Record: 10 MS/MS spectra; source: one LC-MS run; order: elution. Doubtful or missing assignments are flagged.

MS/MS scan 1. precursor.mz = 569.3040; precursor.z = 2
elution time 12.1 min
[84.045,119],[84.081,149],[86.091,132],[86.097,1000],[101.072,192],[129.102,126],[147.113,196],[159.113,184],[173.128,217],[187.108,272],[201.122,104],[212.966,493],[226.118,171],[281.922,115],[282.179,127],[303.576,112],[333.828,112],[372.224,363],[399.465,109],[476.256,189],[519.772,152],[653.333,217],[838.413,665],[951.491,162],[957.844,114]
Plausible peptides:
- VSIGQGSHPQK (confidence 99%)
Error: -0.3 ppm; Observed mass: 1136.593 Da
Peak labels:
* 84.045 = Imm-Q-17
* 84.081 = Imm-K-17
* 86.097 = Imm-L/I
* 101.072 = Imm-Q
* 129.102 = y1-18
* 147.113 = y1
* 159.113 = a2
* 173.128 = internal SI-28
* 187.108 = b2
* 201.122 = internal SI
* 226.118 = internal PQ
* 282.179 = b3-18
* 372.224 = y3
* 476.256 = y9(2+)
* 519.772 = y10(2+)
* 653.333 = y6
* 838.413 = y8
* 951.491 = y9

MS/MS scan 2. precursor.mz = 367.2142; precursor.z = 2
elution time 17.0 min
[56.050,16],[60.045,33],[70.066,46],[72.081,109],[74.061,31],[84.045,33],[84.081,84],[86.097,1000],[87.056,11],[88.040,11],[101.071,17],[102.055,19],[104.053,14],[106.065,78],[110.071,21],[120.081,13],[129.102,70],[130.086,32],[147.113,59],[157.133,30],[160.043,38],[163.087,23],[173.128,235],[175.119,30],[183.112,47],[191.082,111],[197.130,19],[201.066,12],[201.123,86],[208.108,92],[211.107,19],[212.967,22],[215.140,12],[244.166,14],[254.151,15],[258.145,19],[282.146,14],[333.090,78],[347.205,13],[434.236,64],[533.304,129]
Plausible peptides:
- SIVSTAR (confidence 90%)
Error: +1.1 ppm; Observed mass: 732.414 Da
Peak labels:
* 60.045 = a1
* 72.081 = Imm-V
* 74.061 = Imm-T
* 86.097 = Imm-L/I
* 173.128 = a2
* 175.119 = y1
* 183.112 = b2-18
* 201.123 = b2
* 347.205 = y3
* 434.236 = y4
* 533.304 = y5

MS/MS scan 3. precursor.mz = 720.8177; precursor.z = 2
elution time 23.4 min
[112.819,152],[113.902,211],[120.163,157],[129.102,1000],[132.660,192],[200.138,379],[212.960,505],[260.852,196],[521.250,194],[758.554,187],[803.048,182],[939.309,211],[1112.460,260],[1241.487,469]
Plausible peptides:
- AKESWEMSSEEK (confidence 60%)
Observed mass: 1439.621 Da
Peak labels:
* 129.102 = y1-18
* 200.138 = b2
* 1112.460 = y9
* 1241.487 = y10

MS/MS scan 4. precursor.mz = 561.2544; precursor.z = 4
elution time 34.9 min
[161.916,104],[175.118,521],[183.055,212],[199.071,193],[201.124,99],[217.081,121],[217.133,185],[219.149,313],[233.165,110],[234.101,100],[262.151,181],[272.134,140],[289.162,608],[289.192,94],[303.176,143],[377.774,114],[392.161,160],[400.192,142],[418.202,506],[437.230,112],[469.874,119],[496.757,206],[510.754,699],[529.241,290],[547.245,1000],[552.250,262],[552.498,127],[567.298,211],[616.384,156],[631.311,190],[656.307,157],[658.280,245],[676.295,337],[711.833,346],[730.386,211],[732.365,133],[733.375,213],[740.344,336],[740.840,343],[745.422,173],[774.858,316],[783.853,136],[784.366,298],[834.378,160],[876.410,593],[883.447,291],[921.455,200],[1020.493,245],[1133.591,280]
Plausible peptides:
- LC(+71.04)RPDQVHIC(+71.04)DGSEEENR (confidence 99%)
Error: -0.8 ppm; Observed mass: 2240.988 Da
Peak labels:
* 175.118 = y1
* 199.071 = internal SE-18
* 217.081 = internal SE
* 272.134 = y2-17
* 289.162 = y2
* 400.192 = y3-18
* 418.202 = y3
* 510.754 = b8(2+)
* 529.241 = y4-18
* 547.245 = y4
* 567.298 = b9(2+)
* 656.307 = b5
* 658.280 = y5-18
* 676.295 = y5
* 711.833 = b11(2+)
* 740.344 = b12(2+)
* 740.840 = b12(2+) M+1
* 774.858 = b13-18(2+)
* 783.853 = b13(2+)
* 784.366 = b6
* 883.447 = b7
* 1020.493 = b8
* 1133.591 = b9

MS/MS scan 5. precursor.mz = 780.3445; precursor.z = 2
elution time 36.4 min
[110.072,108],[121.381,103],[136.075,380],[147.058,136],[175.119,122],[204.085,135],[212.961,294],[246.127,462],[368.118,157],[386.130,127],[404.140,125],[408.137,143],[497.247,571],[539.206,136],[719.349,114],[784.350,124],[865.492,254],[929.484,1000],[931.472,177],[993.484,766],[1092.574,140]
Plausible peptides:
- SSDGGYPLNM(+15.99)M(+15.99)VTR (confidence 60%)
Observed mass: 1558.674 Da
Peak labels:
* 136.075 = Imm-Y
* 175.119 = y1
* 386.130 = b5-18
* 404.140 = b5
* 497.247 = y8(2+)
* 719.349 = y6-64
* 929.484 = y8-64
* 993.484 = y8

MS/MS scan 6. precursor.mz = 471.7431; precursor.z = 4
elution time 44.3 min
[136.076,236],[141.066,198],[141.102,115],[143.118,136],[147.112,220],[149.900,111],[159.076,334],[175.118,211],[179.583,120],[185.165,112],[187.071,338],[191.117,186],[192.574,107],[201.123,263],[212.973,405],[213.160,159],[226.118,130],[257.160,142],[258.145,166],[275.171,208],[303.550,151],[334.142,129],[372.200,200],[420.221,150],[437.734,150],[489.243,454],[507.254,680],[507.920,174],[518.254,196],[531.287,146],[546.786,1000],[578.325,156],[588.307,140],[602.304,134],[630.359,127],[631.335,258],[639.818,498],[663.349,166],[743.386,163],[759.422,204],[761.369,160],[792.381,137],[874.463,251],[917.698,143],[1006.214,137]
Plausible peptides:
- KYGASVGEFADKLNEQK (confidence 99%)
Error: +0.4 ppm; Observed mass: 1882.943 Da
Peak labels:
* 136.076 = Imm-Y
* 141.066 = internal AS-18
* 147.112 = y1
* 159.076 = internal AS
* 187.071 = internal GE
* 257.160 = y2-18
* 258.145 = y2-17
* 275.171 = y2
* 420.221 = b4
* 437.734 = y7(2+)
* 489.243 = b5-18
* 507.254 = b5
* 518.254 = y4
* 546.786 = y9(2+)
* 588.307 = b6-18
* 602.304 = y10-18(2+)
* 631.335 = y5
* 639.818 = y11(2+)
* 663.349 = b7
* 792.381 = b8
* 874.463 = y7

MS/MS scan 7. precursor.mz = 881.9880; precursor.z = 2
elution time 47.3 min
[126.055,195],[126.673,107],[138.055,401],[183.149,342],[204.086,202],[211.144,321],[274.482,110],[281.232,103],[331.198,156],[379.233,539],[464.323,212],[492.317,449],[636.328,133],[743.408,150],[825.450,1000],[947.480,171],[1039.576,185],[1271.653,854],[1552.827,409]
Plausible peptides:
- IPPALPVQGATAQTSPSK (confidence 90%)
Error: -0.6 ppm; Observed mass: 1761.961 Da
Peak labels:
* 183.149 = a2
* 211.144 = b2
* 331.198 = y3
* 379.233 = b4
* 464.323 = a5
* 492.317 = b5
* 636.328 = y13(2+)
* 825.450 = y17(2+)
* 947.480 = y10
* 1271.653 = y13
* 1552.827 = y16

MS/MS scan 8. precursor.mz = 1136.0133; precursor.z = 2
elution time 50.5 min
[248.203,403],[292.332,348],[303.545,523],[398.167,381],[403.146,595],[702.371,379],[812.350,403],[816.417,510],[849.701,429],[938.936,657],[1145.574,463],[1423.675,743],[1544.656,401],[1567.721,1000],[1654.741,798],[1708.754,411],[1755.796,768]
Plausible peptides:
- SAEDLTSGSYDDTLNAEQVQK (confidence 90%)
Error: -2.9 ppm; Observed mass: 2270.012 Da
Peak labels:
* 403.146 = b4
* 702.371 = y6
* 816.417 = y7
* 1145.574 = y10
* 1423.675 = y12
* 1567.721 = y14
* 1654.741 = y15
* 1755.796 = y16

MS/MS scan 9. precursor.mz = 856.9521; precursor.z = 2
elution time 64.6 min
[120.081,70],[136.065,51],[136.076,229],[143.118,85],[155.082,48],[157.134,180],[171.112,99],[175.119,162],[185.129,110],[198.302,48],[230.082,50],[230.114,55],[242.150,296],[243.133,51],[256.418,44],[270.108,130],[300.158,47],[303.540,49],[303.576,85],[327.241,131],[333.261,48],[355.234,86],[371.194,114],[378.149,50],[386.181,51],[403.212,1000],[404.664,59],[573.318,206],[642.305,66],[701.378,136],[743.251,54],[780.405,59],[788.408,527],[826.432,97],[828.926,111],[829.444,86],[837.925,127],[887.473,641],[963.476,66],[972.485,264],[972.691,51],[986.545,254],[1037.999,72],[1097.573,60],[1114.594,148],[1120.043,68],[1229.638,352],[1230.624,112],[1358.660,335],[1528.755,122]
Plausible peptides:
- AIGLEDQVVSQGIPMR (confidence 99%)
Error: -1.8 ppm; Observed mass: 1711.890 Da
Peak labels:
* 143.118 = internal IG-28
* 157.134 = a2
* 171.112 = internal IG
* 175.119 = y1
* 185.129 = b2
* 242.150 = b3
* 243.133 = internal LE
* 300.158 = internal GLE
* 327.241 = a4
* 355.234 = b4
* 386.181 = y3-17
* 403.212 = y3
* 573.318 = y5
* 701.378 = y6
* 788.408 = y7
* 826.432 = b8
* 887.473 = y8
* 986.545 = y9
* 1097.573 = y10-17
* 1114.594 = y10
* 1229.638 = y11

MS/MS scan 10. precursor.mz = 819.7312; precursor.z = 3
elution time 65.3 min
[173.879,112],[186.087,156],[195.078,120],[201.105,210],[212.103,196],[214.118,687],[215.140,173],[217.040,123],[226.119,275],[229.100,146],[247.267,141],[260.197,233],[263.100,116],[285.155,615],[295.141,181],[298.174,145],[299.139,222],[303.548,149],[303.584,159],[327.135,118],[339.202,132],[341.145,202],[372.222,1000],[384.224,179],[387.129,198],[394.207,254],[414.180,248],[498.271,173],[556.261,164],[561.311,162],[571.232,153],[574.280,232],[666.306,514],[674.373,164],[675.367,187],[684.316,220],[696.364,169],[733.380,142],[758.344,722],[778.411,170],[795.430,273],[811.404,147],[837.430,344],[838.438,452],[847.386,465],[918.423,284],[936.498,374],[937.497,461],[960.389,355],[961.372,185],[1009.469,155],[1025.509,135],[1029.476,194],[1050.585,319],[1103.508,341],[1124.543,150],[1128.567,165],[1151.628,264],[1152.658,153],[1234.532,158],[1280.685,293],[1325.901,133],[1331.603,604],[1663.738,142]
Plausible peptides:
- VNAVNPTVVMTPMGQAAW(+15.99)SDPQK (confidence 98%)
Error: -4.5 ppm; Observed mass: 2456.172 Da
Peak labels:
* 186.087 = internal NA
* 201.105 = internal PM-28
* 212.103 = internal NP
* 214.118 = b2
* 226.119 = internal PQ
* 229.100 = internal PM
* 285.155 = b3
* 298.174 = internal PTV
* 341.145 = internal DPQ
* 372.222 = y3
* 384.224 = b4
* 414.180 = internal PMGQ
* 498.271 = b5
* 574.280 = y5
* 666.306 = y12(2+)
* 696.364 = b7
* 758.344 = y6-18
* 778.411 = b8-17
* 795.430 = b8
* 847.386 = y7
* 918.423 = y8
* 1029.476 = y9-17
* 1103.508 = y10
* 1234.532 = y11
* 1331.603 = y12

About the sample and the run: Source organism: Bos taurus. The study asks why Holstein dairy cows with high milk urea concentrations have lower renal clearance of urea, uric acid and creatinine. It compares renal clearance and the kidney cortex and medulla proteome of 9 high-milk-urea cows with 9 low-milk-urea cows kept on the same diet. Conditions of this sample: strain: German Holstein; material: kidney cortex and medulla; medium: total mixed ration, 15% crude protein. Protein cleavage by trypsin. The mass spectrometer used for acquisition was Q Exactive HF.